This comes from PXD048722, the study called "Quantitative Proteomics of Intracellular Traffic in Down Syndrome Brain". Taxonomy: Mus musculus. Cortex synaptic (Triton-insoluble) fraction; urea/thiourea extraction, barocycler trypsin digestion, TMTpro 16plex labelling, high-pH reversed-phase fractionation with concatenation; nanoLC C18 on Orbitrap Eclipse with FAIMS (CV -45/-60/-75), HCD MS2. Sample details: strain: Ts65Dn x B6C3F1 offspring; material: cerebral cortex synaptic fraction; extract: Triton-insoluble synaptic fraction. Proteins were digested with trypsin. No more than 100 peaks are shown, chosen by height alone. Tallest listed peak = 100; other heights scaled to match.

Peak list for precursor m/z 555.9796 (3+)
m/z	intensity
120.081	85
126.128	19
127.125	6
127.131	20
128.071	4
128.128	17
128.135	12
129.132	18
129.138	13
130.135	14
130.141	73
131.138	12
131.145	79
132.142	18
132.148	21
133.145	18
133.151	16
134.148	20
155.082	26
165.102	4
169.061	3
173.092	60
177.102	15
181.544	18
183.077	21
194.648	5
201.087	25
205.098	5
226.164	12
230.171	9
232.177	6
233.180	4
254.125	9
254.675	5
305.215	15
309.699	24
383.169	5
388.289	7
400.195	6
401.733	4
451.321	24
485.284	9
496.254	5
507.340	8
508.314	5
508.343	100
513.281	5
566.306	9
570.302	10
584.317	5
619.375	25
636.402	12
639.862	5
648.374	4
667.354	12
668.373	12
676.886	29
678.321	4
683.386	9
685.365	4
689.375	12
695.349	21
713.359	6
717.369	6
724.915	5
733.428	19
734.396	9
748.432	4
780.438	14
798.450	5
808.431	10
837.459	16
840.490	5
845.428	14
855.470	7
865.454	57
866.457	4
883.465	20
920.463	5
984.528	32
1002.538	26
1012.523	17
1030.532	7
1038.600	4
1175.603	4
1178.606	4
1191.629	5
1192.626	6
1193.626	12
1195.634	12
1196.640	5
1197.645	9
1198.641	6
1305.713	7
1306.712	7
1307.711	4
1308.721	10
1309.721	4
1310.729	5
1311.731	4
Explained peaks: 451.321 [y1 +K[TMTpro]] | 226.164 [y1^2] | 508.343 [y2 +G] | 254.675 [y2^2] | 636.402 [y3 +Q] | 840.490 [y5 +GF] | 648.374 [y9^2] | 676.886 [y10^2 +G] | 733.428 [y11^2 +L] | 201.087 [b2 +EA] | 584.317 [b6] | 713.359 [b7 +E] | 883.465 [b9 +LG] | 1030.532 [b10 +F] | 619.375 [y3-17] | 639.862 [y9-17^2] | 668.373 [y10-17^2] | 724.915 [y11-17^2] | 183.077 [b2-18] | 566.306 [b6-18] | 695.349 [b7-18] | 808.431 [b8-18] | 865.454 [b9-18] | 1012.523 [b10-18] | 173.092 [a2] | 685.365 [a7] | 855.470 [a9] | 1002.538 [a10] | 177.102 [int. GF-28] | 205.098 [int. GF] | 400.195 [int. GGRE] | 120.081 [immonium F] | 305.215 [whole tag] | 126.128 [reporter ion] | 127.125 [reporter ion] | 127.131 [reporter ion] | 128.128 [reporter ion] | 128.135 [reporter ion] | 129.132 [reporter ion] | 129.138 [reporter ion] | 130.135 [reporter ion] | 130.141 [reporter ion] | 131.138 [reporter ion] | 131.145 [reporter ion] | 132.142 [reporter ion] | 132.148 [reporter ion] | 133.145 [reporter ion] | 133.151 [reporter ion] | 134.148 [reporter ion] | 866.457 [b9-18 13C]
Call: EALGGRELGFQGK[TMTpro] - 0.99
Chemical formula: C67[13C]7H121N19[15N]2O22 | Intensity explained: 72% | Backbone bonds with an ion: 10 of 12 | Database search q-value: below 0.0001 | From protein: Microtubule-associated protein 1A (Map1a, Q9QYR6) | Neutral mass: 1664.917 Da